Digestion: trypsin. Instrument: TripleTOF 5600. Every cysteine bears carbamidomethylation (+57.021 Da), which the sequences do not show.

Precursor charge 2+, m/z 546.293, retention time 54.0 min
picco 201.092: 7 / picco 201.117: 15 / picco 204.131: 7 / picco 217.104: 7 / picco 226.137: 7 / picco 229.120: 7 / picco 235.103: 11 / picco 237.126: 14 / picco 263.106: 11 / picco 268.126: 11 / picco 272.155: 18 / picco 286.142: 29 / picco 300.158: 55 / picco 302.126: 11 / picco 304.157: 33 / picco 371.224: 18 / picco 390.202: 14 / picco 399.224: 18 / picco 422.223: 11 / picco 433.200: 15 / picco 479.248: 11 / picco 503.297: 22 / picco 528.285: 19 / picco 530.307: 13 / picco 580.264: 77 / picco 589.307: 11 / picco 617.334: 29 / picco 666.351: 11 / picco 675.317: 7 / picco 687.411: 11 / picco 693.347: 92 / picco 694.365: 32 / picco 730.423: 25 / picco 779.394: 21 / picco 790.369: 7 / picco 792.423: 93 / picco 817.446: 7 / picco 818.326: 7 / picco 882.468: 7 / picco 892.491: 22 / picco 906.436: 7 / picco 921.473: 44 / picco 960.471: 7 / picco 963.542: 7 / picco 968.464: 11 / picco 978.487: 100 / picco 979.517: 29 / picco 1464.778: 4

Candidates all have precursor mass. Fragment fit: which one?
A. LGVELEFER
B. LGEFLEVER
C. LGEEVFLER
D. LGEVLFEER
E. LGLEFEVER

Answer: D
The counts of b and y ions that match are 6 for A, 5 for B, 5 for C, 9 for D and 3 for E.

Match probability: 0.99
Interpreted peaks: 229.120 -> int EV; 268.126 -> int GEV-18; 286.142 -> int GEV; 300.158 -> b3; 304.157 -> y2; 390.202 -> int LFE; 399.224 -> b4; 433.200 -> y3; 580.264 -> y4; 693.347 -> y5; 792.423 -> y6; 921.473 -> y7; 960.471 -> y8-18; 978.487 -> y8